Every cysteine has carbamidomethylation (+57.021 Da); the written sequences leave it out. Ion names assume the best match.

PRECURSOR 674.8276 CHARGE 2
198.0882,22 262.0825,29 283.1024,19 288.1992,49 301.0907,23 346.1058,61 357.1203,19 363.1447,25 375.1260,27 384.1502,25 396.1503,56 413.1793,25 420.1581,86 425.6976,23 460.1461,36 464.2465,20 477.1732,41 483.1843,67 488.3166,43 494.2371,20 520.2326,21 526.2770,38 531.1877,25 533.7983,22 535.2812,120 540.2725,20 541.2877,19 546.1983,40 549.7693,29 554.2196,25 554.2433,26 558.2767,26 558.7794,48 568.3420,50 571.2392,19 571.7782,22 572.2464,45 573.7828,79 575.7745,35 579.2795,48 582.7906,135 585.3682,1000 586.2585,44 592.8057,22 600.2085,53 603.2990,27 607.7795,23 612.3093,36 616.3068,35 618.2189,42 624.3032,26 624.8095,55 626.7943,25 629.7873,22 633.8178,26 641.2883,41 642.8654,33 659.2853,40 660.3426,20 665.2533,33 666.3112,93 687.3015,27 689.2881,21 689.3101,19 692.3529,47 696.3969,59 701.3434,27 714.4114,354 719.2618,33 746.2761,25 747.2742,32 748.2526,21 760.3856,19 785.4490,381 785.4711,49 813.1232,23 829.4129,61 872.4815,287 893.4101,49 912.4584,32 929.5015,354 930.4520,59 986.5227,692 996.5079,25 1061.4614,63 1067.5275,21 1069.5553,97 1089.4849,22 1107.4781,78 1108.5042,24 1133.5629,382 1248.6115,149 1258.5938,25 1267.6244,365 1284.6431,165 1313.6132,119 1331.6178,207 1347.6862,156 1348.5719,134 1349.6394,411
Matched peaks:
- b2-H2O, 198.0882
- int NM[+15.9949], 262.0825
- y2, 288.1992
- b3-NH3, 346.1058
- b5-CH4SO, 413.1793
- b4, 420.1581
- b5-NH3, 460.1461
- b5, 477.1732
- y4, 488.3166
- b6-H2O, 546.1983
- y11-H2O++, 558.2767
- y5-NH3, 568.3420
- y5, 585.3682
- b7-NH3, 618.2189
- y12++, 624.3032
- precursor-NH3++, 666.3112
- y6-H2O, 696.3969
- y6, 714.4114
- b8-H2O, 746.2761
- y7, 785.4490
- y8, 872.4815
- y9, 929.5015
- y10, 986.5227
- b11, 1061.4614
- y11-CH4SO, 1069.5553
- y11, 1133.5629
Likeliest peptide: TNM[+15.9949]GGSAEPTVIR
P(correct): 99%
Alternative assignments: none close
Chemical formula: C54H93N17O21S; Calculated mass: 1347.6453 Da; Share of listed intensity explained: 52%; Bond coverage: 10 of 12; Measured neutral mass: 1347.641 Da

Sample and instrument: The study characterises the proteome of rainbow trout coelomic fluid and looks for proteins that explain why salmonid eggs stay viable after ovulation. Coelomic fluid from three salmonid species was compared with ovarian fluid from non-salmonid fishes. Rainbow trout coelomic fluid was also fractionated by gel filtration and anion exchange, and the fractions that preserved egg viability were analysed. The sample was digested using trypsin. The instrument in this experiment was timsTOF Pro.